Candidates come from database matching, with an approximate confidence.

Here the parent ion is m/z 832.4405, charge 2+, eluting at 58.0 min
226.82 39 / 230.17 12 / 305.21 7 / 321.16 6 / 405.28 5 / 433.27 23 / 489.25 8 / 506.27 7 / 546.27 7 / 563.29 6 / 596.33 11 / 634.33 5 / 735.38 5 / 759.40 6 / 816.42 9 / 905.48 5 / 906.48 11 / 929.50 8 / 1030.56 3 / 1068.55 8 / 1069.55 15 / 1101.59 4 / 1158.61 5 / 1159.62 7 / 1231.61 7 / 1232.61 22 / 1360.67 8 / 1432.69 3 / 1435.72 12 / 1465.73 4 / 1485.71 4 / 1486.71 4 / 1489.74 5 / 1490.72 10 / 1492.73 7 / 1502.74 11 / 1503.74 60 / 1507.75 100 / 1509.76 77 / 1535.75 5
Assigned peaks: y4 = 506.27; y5 +G = 563.29; y6 +A = 634.33; y7 +T = 735.38; y9 +GI = 905.48; y10 +Y = 1068.55; y11 +Y = 1231.61; b1 +[+304.2071]-Q = 433.27; b2 +Y = 596.33; b3 +Y = 759.40; b4 +G = 816.42; b5 +I = 929.50; b6 +T = 1030.56; b7 +A = 1101.59; b8 +G = 1158.61; y2-NH3 = 321.16; y4-NH3 = 489.25; y5-NH3 = 546.27; a1 = 405.28; whole tag = 305.21
Ranked matches:
* [+304.2071]-QYYGITAGPAYR (highly likely, 95%)
* [+304.2071]-QYYGLTAGPAYR (less likely, 5%)
Elemental formula: C71[13C]7H115N17[15N]2O21 | Calculated monoisotopic mass: 1662.8690 Da | Bonds covered: 8 of 11 | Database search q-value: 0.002

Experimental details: Peptides were generated by digestion with trypsin. The data come from Orbitrap Fusion Lumos.